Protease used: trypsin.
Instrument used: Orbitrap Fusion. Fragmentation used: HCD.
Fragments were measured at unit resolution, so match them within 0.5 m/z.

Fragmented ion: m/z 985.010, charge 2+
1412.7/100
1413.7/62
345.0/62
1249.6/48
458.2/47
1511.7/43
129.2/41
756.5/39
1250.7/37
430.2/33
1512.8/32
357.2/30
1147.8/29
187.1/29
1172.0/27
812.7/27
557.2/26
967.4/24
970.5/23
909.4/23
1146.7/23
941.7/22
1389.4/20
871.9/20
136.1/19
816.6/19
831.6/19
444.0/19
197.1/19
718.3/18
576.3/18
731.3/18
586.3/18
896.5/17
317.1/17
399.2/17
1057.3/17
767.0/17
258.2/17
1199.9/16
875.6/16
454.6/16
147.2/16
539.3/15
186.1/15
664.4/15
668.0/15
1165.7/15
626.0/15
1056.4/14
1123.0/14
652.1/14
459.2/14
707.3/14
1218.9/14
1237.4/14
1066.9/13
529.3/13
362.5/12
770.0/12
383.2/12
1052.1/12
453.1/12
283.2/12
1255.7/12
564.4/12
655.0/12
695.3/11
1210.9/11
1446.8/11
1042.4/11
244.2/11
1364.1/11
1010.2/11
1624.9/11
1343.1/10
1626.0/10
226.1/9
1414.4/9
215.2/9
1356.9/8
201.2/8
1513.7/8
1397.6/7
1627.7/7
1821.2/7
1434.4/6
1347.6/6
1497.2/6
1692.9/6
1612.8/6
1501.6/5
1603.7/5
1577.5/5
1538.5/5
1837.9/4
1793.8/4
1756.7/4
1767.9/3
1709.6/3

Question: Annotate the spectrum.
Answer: 147.2 is y1 +K, 357.2 is y3 +PL, 458.2 is y4 +T, 586.3 is y5 +K, 1146.7 is y10, 1249.6 is y11 +C, 1412.7 is y12 +Y, 1624.9 is y14 +IV, 345.0 is b4, 557.2 is b6 +IV, 1612.8 is b15, 1709.6 is b16 +P, 129.2 is y1-H2O, 1793.8 is y16-NH3, 539.3 is b6-H2O, 1237.4 is b12-NH3, 1692.9 is b16-NH3, 317.1 is a4, 430.2 is a5, 529.3 is a6, 756.5 is y13^2 or b14^2, 1511.7 is y13 or b14, 136.1 is imm Y, 459.2 is y4 M+1, 1250.7 is y11 M+1, 1413.7 is y12 M+1, 1626.0 is y14 M+1

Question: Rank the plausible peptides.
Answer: ASGEIVYCGQVFEKTPLK, 0.98

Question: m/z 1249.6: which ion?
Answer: m/z 1249.6, ion y11, the last 11 residues (CGQVFEKTPLK), charge 1+.